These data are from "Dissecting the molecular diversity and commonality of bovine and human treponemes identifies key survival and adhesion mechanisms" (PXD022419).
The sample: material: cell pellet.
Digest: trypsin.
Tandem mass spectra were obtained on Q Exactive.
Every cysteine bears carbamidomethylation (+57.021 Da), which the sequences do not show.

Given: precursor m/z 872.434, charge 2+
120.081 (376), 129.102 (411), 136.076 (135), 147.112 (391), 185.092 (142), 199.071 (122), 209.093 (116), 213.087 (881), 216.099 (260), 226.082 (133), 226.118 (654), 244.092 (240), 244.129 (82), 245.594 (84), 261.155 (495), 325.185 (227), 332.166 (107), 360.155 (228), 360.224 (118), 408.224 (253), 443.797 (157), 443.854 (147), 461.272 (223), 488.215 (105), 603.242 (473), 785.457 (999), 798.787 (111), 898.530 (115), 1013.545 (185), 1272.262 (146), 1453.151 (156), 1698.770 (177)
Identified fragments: 120.081 = immonium F, 129.102 = y1-H2O, 147.112 = y1, 185.092 = internal-PD-CO, 213.087 = internal-PD, 216.099 = a2, 226.082 = b2-H2O, 226.118 = internal-PQ, 244.092 = b2, 244.129 = y2-NH3, 261.155 = y2, 325.185 = internal-PQV, 360.155 = internal-PDF, 360.224 = y3, 461.272 = y4, 488.215 = internal-PDFQ, 603.242 = b5, 785.457 = y7, 898.530 = y8
What it could be:
1) NEPDFQDLPQVTVNK (99%)
PTMs: none
Elemental formula: C76H118N20O27
Monoisotopic mass: 1742.8475 Da
Intensity explained: 78%
Bond coverage: 8 of 14